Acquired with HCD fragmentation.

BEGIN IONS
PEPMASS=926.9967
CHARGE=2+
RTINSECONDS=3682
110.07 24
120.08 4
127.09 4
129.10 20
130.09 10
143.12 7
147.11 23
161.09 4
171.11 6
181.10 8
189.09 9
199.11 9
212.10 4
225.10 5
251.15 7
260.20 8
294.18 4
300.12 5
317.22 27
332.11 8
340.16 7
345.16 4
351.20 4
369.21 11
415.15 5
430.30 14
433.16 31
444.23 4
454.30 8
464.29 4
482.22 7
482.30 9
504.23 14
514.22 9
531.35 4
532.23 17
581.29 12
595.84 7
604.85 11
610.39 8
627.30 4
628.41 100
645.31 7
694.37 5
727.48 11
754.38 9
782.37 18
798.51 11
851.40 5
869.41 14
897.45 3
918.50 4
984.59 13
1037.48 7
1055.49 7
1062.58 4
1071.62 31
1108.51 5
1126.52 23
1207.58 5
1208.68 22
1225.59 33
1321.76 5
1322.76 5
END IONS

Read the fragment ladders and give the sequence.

In neutral form, the 2+ precursor at m/z 926.9967 has a mass of 1851.979 Da.

Reading the y ions from the C-terminus, with water plus a proton (19.018) as the start:
y1 147.11: +128.09 = K
y2 260.20: +113.09 = L/I
y3 317.22: +57.02 = G
y4 430.30: +113.08 = L/I
y5 531.35: +101.05 = T
y6 628.41: +97.06 = P
y7 727.48: +99.07 = V
y8 798.51: +71.03 = A
y9 984.59: +186.08 = W
y10 1071.62: +87.03 = S
y11 1208.68: +137.06 = H
y12 1321.76: +113.08 = L/I
Going from the last y ion to the whole peptide (MH+): 531.23 = a stretch that the mass alone does not identify

Reading the b ions from the N-terminus, with a proton (1.007) as the start:
b2 189.09: +188.08 = maybe S + T; order not shown
b4 433.16: +244.07 = maybe D + E, or M(+15.99) + P; order not shown
b5 532.23: +99.07 = V
b6 645.31: +113.08 = L/I
b7 782.37: +137.06 = H
b8 869.41: +87.04 = S
b9 1055.49: +186.08 = W
b10 1126.52: +71.03 = A
b11 1225.59: +99.07 = V

These singly charged ions give only part of the sequence: [188.08][244.07]VLHSWAVPTLGLK. Read L as L or I.

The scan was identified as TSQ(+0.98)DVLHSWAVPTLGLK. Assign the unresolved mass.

TS accounts for the 188.08 gap (calc. 188.080).
Q(+0.98)D accounts for the 244.07 gap (calc. 244.070).
Peptide mass: 1851.973 Da (calculated).

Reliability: 99%
Assigned peaks:
628.41: y6+
1225.59: b11+
433.16: b4+
1071.62: y10+
317.22: y3+
110.07: imm(H)
1126.52: b10+
147.11: y1+
1208.68: y11+
129.10: y1-H2O+
782.37: b7+
532.23: b5+
430.30: y4+
869.41: b8+
504.23: a5+
984.59: y9+
798.51: y8+
369.21: internal-AVPT
727.48: y7+
604.85: y11++
130.09: y1-NH3+
189.09: b2+
754.38: a7+
482.30: internal-PTLGL
514.22: b5-H2O+
199.11: internal-PT
610.39: y6-H2O+
260.20: y2+
181.10: internal-PT-H2O
332.11: internal-SQ(+0.98)D
251.15: internal-LH
1055.49: b9+
645.31: b6+
143.12: internal-AV-CO
595.84: y11-H2O++
482.22: internal-HSWA
1037.48: b9-H2O+
171.11: internal-AV
225.10: internal-HS
1322.76: y12+ iso1
1108.51: b10-H2O+
415.15: b4-H2O+
851.40: b8-H2O+
1207.58: b11-H2O+
1321.76: y12+
300.12: b3-H2O+
345.16: internal-SWA
627.30: b6-H2O+
444.23: internal-SWAV
531.35: y5+
161.09: a2+